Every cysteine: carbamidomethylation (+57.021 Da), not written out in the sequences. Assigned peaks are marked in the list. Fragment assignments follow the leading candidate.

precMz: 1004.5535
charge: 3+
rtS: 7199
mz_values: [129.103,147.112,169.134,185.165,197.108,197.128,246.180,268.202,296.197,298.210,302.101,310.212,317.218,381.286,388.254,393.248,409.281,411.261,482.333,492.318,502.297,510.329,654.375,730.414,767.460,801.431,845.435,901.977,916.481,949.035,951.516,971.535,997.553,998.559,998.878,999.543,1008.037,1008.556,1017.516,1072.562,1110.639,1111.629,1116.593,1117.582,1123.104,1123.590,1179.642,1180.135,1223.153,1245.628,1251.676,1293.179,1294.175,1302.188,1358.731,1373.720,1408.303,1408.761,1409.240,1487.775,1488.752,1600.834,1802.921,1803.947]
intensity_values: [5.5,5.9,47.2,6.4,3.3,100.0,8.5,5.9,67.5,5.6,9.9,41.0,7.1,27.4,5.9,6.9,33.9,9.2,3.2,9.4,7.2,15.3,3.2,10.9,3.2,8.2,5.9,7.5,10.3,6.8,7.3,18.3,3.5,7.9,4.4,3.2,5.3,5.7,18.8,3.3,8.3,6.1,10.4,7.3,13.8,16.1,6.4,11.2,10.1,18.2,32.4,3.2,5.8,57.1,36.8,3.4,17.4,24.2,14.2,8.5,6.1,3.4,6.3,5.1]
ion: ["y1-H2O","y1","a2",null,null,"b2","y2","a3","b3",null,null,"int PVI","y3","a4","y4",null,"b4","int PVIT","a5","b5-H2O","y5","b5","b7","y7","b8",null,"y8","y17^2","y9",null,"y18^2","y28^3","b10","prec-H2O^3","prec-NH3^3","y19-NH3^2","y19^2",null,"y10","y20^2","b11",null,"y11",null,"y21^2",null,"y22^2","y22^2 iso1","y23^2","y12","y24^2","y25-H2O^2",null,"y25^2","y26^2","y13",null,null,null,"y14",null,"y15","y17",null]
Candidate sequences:
- VPVITGSLTELVTTLNKEVTADEVNAAVK: very high, 99%
Modifications: none; Molecular formula: C132H227N33O46; Theoretical neutral mass: 3010.6438 Da; Precursor mass error: -1.7 ppm; Explained intensity: 83%; From protein: Glyceraldehyde-3-phosphate dehydrogenase (BSQ49_03160, A0A3Q8CSH0); Organism: Liquorilactobacillus hordei; Order not shown by the fragments: E23-V24

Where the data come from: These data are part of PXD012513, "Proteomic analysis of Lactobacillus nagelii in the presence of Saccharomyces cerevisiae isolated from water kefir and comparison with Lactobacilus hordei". Conditions of this sample: organism: Liquorilactobacillus hordei; strain: TMW 1.1822; material: whole culture cells; treatment: none (single culture); time: 10 hour; medium: water kefir medium. Enzymatic digestion was performed using trypsin. Tandem mass spectra were obtained on Q Exactive HF by means of HCD fragmentation.